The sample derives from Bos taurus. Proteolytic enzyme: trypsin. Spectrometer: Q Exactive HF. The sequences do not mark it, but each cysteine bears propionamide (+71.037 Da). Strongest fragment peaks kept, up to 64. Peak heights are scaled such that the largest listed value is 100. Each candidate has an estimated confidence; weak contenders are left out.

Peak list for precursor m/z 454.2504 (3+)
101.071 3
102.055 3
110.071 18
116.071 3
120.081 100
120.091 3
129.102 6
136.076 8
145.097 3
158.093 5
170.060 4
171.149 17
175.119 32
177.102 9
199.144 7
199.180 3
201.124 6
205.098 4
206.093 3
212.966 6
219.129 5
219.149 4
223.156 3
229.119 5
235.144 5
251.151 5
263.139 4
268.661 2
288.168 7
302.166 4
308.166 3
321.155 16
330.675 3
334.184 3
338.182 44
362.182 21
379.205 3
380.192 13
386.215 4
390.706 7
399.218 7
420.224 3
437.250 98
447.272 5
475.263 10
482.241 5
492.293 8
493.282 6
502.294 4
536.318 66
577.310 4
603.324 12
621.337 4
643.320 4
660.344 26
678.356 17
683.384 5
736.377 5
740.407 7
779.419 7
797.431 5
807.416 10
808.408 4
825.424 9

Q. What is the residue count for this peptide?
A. The peptide has 11 residues.

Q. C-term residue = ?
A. The residue is arginine (R).

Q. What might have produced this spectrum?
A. ELHLQGFVVYR
Certainty: 99%

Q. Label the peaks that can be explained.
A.
| m/z | ion |
|---|---|
| 101.071 | imm Q |
| 102.055 | a1 |
| 110.071 | imm H |
| 120.081 | imm F |
| 136.076 | imm Y |
| 158.093 | y1-NH3 |
| 171.149 | internal VV-CO |
| 175.119 | y1 |
| 177.102 | internal GF-CO |
| 199.144 | internal VV |
| 205.098 | internal GF |
| 219.129 | y3++ |
| 223.156 | internal LH-CO |
| 235.144 | internal VY-CO |
| 251.151 | internal LH |
| 263.139 | internal VY |
| 268.661 | y4++ |
| 302.166 | b5-H2O++ |
| 321.155 | y2-NH3 |
| 330.675 | b6-H2O++ |
| 338.182 | y2 |
| 362.182 | b3-H2O |
| 380.192 | b3 |
| 420.224 | y3-NH3 |
| 437.250 | y3 |
| 475.263 | b4-H2O |
| 492.293 | internal LHLQ |
| 536.318 | y4 |
| 603.324 | b5-H2O |
| 621.337 | b5 |
| 660.344 | b6-H2O |
| 678.356 | b6 |
| 683.384 | y5 |
| 740.407 | y6 |
| 797.431 | a7 |
| 807.416 | b7-H2O |
| 825.424 | b7 |

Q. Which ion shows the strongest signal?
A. Identity of m/z 120.081: imm F - the immonium ion of phenylalanine.

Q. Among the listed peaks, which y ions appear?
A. y1, y2, y3, y4, y5 and y6.